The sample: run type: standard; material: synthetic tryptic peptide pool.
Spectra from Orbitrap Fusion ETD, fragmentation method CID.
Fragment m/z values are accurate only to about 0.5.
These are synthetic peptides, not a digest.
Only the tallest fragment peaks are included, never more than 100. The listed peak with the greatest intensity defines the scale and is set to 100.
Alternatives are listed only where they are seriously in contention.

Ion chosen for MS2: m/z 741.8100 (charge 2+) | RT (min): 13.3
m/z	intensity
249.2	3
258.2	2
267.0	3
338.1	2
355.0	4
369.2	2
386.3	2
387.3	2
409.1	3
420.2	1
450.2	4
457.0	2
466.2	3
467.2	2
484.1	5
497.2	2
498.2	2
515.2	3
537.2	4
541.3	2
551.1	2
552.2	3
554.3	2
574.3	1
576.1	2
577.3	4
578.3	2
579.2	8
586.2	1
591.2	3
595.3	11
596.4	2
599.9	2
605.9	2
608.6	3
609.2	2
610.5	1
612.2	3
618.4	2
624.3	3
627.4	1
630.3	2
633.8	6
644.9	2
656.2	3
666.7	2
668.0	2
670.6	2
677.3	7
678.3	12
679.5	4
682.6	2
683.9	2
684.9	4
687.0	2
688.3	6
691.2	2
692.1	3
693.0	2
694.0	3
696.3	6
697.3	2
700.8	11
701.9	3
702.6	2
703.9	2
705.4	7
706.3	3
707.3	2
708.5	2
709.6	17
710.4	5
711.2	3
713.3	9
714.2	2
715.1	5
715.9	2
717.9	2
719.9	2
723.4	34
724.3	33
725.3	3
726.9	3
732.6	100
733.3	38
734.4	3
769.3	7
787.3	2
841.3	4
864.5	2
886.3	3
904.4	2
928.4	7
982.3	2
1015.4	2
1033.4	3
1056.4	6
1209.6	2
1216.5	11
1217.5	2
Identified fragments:
mz,ion
450.2,y3
579.2,y4
678.3,y5
841.3,y6
928.4,y7
1056.4,y8
1216.5,y9
267.0,b2
904.4,b7
1033.4,b8
249.2,b2-H2O
409.1,b3-H2O
537.2,b4-H2O
624.3,b5-H2O
787.3,b6-H2O
886.3,b7-H2O
1015.4,b8-H2O
732.6,precursor-H2O++
679.5,y5 M+1
1217.5,y9 M+1
Proposed sequence: EHC(cam)QSYVEM(ox)QR
Estimated probability: 99%
Lower-ranked matches: none
Monoisotopic mass: 1481.6027 Da; Share of listed intensity explained: 35%; Cleavages seen: 7 of 10; Specificity: one end was not made by the enzyme; Order taken from the database: E1-H2, M9-R11